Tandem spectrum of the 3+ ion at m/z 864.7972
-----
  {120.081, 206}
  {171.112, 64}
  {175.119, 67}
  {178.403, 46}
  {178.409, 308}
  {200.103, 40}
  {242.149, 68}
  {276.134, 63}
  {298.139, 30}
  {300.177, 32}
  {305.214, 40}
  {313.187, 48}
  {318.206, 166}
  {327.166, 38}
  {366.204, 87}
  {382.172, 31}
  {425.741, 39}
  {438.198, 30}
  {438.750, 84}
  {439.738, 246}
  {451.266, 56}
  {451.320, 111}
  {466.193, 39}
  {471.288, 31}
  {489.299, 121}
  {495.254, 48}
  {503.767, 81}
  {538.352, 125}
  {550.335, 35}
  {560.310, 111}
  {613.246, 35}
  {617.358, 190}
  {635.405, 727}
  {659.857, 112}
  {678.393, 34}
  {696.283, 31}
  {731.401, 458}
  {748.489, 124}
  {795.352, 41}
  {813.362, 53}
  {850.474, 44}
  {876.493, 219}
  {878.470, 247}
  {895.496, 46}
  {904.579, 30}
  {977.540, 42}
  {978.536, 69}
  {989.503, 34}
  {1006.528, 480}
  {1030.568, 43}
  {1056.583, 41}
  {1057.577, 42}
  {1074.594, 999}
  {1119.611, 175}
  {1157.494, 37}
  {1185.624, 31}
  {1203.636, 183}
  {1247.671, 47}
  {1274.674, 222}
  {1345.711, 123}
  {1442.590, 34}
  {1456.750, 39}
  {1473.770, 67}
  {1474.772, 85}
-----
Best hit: (+304.21)-PSQNFQIQAAEPTPTQVYIR, 99%
PTMs: a TMTpro tag on the N-terminus; Chemical formula: C110[13C]7H183N29[15N]2O35; Matched intensity: 63%; Backbone bonds with an ion: 16 of 19; Protein: Transcription factor Sp2 (SP2, Q02086); Protein positions: 338-357; Species: Homo sapiens
Annotation:
- 120.08: Imm-F
- 175.12: y1
- 200.10: int(QA)
- 242.15: int(QI)
- 276.13: int(FQ)
- 298.14: int(AEP)
- 305.21: whole tag
- 313.19: int(IQA)
- 327.17: int(PTQ)
- 438.75: y7++
- 451.27: y3
- 471.29: b2-H2O
- 489.30: b2
- 550.34: y4
- 617.36: b3
- 678.39: y5
- 731.40: b4
- 850.47: a5
- 876.49: y7
- 878.47: b5
- 977.54: y8
- 978.54: a6
- 989.50: b6-NH3
- 1006.53: b6
- 1056.58: y9-H2O
- 1057.58: y9-NH3
- 1074.59: y9
- 1119.61: b7
- 1185.62: y10-H2O
- 1203.64: y10
- 1247.67: b8
- 1274.67: y11
- 1345.71: y12
- 1456.75: y13-NH3
- 1473.77: y13
- 1474.77: y13 iso1

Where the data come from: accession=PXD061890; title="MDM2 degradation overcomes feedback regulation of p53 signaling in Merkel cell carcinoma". Taxonomy: Homo sapiens. Proteins were proteolysed with trypsin. Tandem mass spectra were obtained on Orbitrap Fusion Lumos by means of HCD fragmentation.